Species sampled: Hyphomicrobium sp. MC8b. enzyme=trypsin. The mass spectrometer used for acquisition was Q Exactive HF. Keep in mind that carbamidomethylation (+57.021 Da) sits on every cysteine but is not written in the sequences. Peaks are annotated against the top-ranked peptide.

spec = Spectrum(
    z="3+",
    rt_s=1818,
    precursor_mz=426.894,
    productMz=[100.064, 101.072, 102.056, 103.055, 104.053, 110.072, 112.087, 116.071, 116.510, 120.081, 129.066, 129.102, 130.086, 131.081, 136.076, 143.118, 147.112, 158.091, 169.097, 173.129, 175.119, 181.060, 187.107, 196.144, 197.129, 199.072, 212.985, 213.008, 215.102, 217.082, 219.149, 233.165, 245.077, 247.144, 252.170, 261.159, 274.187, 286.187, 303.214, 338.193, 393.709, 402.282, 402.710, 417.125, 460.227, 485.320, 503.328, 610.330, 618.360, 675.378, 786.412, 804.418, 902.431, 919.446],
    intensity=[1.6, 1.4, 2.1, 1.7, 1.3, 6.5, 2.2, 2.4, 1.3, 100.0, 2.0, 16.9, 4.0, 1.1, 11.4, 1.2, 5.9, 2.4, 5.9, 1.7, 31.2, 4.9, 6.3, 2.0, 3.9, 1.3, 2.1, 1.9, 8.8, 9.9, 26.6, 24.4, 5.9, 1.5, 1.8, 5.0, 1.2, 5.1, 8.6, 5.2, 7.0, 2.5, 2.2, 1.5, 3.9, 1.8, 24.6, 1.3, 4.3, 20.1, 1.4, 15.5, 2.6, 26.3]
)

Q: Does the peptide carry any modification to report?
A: Nope.

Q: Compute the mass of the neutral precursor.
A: In daltons, 1277.660, from (m/z − 1.00728) × 3.

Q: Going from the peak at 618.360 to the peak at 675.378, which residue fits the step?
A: Difference 57.018, in line with glycine (G) (residue mass 57.021).

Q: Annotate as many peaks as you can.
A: 175.12: y1 +R, 303.21: y2 +K, 402.28: y3 +V, 503.33: y4 +T, 252.17: y4^2, 618.36: y5 +D, 675.38: y6 +G, 338.19: y6^2, 804.42: y7 +E, 402.71: y7^2, 919.45: y8 +D, 460.23: y8^2, 261.16: b2 +IF, 158.09: y1-17, 286.19: y2-17, 485.32: y4-18, 786.41: y7-18, 393.71: y7-18^2, 233.17: a2, 187.11: internal VD-28, 199.07: internal DT-18, 215.10: internal VD, 217.08: internal DT, 219.15: internal FV-28, 245.08: internal DE, 247.14: internal FV, 417.13: internal DEGD, 102.06: E immonium, 112.09: R-17 immonium, 120.08: F immonium

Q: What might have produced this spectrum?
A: IFVDEGDTVKR
Assignment confidence: high, 99%

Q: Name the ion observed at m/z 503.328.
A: m/z 503.328 is identified as y4, representing the last 4 residues (TVKR), charge 1+.

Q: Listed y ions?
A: y1, y2, y3, y4, y5, y6, y7 and y8.